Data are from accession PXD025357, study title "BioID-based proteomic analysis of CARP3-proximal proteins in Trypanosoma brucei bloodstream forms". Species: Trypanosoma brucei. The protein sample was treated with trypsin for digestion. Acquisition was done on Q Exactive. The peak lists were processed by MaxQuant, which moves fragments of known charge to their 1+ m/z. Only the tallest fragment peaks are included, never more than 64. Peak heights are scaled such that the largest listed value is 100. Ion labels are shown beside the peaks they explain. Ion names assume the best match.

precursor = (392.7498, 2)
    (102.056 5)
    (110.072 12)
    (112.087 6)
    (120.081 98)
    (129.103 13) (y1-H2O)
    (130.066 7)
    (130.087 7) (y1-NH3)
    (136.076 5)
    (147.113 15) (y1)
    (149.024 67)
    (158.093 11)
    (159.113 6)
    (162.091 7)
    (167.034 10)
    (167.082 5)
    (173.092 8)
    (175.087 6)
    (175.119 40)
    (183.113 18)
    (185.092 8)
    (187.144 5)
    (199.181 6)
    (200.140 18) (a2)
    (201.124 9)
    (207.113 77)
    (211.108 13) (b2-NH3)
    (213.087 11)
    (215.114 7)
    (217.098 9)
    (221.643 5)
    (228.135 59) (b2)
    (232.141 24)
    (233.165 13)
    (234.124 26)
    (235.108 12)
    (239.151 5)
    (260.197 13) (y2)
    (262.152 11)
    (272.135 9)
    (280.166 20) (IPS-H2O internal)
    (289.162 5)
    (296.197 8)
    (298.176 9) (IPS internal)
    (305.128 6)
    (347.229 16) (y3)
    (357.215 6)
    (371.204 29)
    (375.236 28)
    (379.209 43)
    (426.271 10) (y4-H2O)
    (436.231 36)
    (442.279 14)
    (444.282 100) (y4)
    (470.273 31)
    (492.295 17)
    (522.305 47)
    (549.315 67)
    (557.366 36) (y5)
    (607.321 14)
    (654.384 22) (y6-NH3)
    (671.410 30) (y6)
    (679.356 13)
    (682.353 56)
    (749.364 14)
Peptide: LNIPSLK
Conf.: 99%
Next best: nothing close
Elemental formula: C36H65N9O10
Residues whose order the peaks leave open: none